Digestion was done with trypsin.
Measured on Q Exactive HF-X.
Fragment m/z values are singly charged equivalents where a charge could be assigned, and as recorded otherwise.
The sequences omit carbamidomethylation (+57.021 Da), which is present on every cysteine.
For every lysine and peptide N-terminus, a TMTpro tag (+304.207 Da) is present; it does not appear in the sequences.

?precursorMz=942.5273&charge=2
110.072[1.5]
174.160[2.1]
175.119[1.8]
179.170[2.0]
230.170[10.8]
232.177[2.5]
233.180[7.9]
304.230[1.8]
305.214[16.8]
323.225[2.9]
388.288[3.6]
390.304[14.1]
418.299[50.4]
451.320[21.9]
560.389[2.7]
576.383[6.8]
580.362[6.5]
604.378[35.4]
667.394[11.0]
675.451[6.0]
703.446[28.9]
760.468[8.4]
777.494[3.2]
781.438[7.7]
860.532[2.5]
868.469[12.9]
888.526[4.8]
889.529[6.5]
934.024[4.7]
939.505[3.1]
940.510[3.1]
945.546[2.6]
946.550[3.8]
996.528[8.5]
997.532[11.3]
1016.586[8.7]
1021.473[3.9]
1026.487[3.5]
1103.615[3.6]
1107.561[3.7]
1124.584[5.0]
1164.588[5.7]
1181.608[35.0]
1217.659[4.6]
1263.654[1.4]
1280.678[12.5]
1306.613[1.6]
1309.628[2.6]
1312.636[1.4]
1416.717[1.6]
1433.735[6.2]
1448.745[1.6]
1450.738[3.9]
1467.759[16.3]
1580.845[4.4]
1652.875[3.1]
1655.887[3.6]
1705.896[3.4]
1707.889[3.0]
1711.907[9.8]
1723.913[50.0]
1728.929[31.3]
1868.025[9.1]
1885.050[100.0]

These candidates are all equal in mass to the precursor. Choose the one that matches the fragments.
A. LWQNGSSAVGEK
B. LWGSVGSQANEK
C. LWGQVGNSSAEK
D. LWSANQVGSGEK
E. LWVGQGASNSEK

E, which is LWVGQGASNSEK. Totals of matched b and y ions: 6 for A, 6 for B, 10 for C, 8 for D and 20 for E.

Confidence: confident, 99%
Fragment ions: y1 at 451.320, y2 at 580.362, y3 at 667.394, y4 at 781.438, y5 at 868.469, y6 at 939.505, y7 at 996.528, y8 at 1124.584, y9 at 1181.608, y10 at 1280.678, b1 at 418.299, b2 at 604.378, b3 at 703.446, b4 at 760.468, b5 at 888.526, b6 at 945.546, b7 at 1016.586, b8 at 1103.615, b9 at 1217.659, b11 at 1433.735, y8-NH3 at 1107.561, y9-NH3 at 1164.588, y10-NH3 at 1263.654, y11-H2O at 1448.745, b11-NH3 at 1416.717, a1 at 390.304, a2 at 576.383, a3 at 675.451, a5 at 860.532, intact tag at 305.214, y6 isotope at 940.510